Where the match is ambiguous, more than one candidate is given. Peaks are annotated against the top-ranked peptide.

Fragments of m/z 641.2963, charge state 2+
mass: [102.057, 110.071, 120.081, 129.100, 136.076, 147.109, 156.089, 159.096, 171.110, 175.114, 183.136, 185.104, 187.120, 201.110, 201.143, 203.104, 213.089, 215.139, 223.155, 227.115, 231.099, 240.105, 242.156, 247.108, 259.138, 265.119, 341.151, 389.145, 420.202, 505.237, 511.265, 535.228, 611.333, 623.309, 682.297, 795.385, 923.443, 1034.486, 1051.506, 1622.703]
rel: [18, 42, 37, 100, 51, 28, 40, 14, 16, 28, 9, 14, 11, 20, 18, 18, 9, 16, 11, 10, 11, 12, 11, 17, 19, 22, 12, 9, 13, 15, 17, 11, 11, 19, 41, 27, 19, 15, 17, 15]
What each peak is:
120.08	imm(F)
203.10	a2
213.09	b2-H2O
231.10	b2
341.15	b3-H2O
420.20	y3
535.23	y4
682.30	y5
795.39	y6
923.44	y7
1034.49	y8-NH3
1051.51	y8
Proposed peptide: TEQQIFDMNR [0.99]
Elemental formula: C53H84N16O19S
Calculated monoisotopic mass: 1280.5819 Da
Error: -3.0 ppm
Share of listed intensity explained: 27%
Cleavages seen: 6 of 9
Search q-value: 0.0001

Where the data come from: The digest was prepared with trypsin.